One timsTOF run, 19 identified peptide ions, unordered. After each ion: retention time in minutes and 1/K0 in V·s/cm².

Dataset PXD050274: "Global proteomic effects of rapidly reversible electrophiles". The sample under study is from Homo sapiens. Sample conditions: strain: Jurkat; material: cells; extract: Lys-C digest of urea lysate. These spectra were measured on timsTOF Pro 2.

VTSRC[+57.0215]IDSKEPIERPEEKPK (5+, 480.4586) RT 16.5 min; 1/K0 = 0.799
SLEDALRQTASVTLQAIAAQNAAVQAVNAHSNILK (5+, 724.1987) RT 52.9 min; 1/K0 = 0.944
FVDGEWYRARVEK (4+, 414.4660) RT 25.8 min; 1/K0 = 0.756
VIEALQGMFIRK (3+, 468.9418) RT 35.5 min; 1/K0 = 0.797
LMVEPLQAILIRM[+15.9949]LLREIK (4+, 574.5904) RT 50.9 min; 1/K0 = 0.845
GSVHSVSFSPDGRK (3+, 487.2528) RT 18.5 min; 1/K0 = 0.795
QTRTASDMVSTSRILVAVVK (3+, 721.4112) RT 33.7 min; 1/K0 = 0.986
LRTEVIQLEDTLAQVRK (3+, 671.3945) RT 34.8 min; 1/K0 = 0.951
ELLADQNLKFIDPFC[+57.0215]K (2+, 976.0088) RT 42.1 min; 1/K0 = 1.220
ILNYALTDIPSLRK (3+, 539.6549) RT 36.1 min; 1/K0 = 0.823
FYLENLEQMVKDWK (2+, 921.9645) RT 46.7 min; 1/K0 = 1.207
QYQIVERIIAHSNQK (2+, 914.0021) RT 28.7 min; 1/K0 = 1.154
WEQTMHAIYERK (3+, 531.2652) RT 23.0 min; 1/K0 = 0.805
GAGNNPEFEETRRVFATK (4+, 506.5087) RT 25.7 min; 1/K0 = 0.810
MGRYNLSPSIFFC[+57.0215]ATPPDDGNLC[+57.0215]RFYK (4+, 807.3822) RT 41.0 min; 1/K0 = 0.863
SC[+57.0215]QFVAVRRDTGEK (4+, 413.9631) RT 18.3 min; 1/K0 = 0.724
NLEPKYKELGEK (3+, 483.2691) RT 19.6 min; 1/K0 = 0.814
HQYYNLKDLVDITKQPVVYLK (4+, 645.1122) RT 39.1 min; 1/K0 = 0.927
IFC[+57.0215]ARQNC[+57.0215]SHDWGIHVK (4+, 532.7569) RT 24.3 min; 1/K0 = 0.806